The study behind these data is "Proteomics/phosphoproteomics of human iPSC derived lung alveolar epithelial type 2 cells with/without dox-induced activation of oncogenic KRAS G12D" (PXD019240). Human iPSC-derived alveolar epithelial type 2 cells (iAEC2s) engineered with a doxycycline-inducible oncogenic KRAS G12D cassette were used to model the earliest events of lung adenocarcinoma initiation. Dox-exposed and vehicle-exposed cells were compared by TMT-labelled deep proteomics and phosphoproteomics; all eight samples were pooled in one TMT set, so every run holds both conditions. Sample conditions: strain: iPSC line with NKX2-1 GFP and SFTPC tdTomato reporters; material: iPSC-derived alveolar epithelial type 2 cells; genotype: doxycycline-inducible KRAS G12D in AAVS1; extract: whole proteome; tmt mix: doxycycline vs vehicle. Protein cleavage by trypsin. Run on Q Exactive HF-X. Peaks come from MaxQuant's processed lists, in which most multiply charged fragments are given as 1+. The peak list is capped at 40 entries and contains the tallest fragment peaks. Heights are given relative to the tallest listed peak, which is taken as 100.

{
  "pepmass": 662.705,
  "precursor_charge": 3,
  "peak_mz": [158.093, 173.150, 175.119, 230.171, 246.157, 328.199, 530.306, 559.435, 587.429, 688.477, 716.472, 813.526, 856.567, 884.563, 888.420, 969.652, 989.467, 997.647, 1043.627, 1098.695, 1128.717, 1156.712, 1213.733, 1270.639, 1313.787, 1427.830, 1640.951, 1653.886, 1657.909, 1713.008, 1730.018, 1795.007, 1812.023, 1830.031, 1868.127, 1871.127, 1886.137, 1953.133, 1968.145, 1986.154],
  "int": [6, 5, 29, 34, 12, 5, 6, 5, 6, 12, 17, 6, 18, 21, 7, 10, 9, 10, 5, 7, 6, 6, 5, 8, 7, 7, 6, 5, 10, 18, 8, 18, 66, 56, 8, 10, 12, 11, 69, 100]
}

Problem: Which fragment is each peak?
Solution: 158.093 y1-NH3; 175.119 y1; 230.171 whole tag; 246.157 y2; 559.435 a1; 587.429 b1; 688.477 a2; 716.472 b2; 813.526 b3; 856.567 a4; 884.563 b4; 888.420 y8; 969.652 a5; 989.467 y9; 997.647 b5; 1098.695 b6; 1270.639 y12; 1313.787 b8; 1427.830 b9

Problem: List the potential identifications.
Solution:
#1 (tmt)-K(tmt)EPAITSQNSPEAR, 99%

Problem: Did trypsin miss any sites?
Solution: Yes, 1: after K1.